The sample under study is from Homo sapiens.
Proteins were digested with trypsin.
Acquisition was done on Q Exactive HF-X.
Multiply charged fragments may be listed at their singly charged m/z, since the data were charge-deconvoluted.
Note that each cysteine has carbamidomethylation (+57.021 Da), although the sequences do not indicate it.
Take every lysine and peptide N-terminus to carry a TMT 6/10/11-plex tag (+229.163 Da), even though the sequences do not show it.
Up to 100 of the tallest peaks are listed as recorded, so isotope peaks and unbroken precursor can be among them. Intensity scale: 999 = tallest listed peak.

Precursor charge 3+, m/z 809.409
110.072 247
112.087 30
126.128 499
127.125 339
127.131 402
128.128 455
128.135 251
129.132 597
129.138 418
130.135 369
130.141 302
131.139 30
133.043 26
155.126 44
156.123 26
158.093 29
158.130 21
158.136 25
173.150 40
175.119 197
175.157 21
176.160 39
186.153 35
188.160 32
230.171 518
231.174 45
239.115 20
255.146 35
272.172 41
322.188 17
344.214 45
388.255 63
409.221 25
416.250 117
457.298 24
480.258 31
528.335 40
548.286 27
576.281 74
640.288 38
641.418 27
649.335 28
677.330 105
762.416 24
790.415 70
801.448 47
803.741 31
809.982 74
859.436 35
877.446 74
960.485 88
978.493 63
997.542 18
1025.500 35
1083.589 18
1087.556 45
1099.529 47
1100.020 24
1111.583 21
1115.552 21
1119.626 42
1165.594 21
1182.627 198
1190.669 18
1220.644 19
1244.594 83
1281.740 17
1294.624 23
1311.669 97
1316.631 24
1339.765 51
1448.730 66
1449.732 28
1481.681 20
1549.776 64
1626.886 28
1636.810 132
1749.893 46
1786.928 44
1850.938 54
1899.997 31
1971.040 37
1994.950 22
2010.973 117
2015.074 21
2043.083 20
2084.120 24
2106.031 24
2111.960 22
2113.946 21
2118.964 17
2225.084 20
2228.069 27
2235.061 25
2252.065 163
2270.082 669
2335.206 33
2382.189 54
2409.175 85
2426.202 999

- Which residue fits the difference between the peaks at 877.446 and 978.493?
  The distance between the peaks is 101.047, which fits the residue mass of threonine (T), 101.048.

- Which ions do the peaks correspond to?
  - p, 2426.202
- tag reporter, 129.132
- tag ion, 230.171
- tag reporter, 126.128
- tag reporter, 128.128
- tag reporter, 129.138
- tag reporter, 127.131
- tag reporter, 130.135
- tag reporter, 127.125
- tag reporter, 130.141
- tag reporter, 128.135
- immonium H, 110.072
- y8, 1182.627
- y1, 175.119
- y12, 1636.810
- y15, 2010.973
- b1, 416.250
- b3, 677.330
- y9, 1311.669
- b6-18, 960.485
- b8, 1244.594
- b5, 877.446
- b2, 576.281
- b4, 790.415
- y10, 1448.730
- y11, 1549.776
- b6, 978.493
- a1, 388.255
- y14, 1850.938
- y13, 1749.893
- a7, 1087.556
- tag ion 13C, 231.174
- b11, 1786.928
- y5, 640.288
- b5-18, 859.436
- p-17(3+), 803.741
- y4, 480.258
- tag reporter, 131.139
- immonium R-17, 112.087
- y1-17, 158.093
- a3, 649.335
- y10 13C, 1449.732
- a2, 548.286
- immonium C(cam), 133.043
- y3, 409.221
- b15-17, 2235.061
- a4, 762.416
- b7, 1115.552
- y8-17, 1165.594
- y7, 1111.583
- TH internal, 239.115
- y6, 997.542
- y2, 322.188

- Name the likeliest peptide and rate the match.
  WCTISTHEANKCASFR
How sure: high, 99%

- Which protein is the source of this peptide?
  Serotransferrin (TF, Q29443, Bos taurus), residues 27 to 42.

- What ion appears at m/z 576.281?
  At m/z 576.281: b2, corresponding to the first 2 residues (WC), charge 1+.

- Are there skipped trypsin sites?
  Missed cleavage count: 1; located after K11.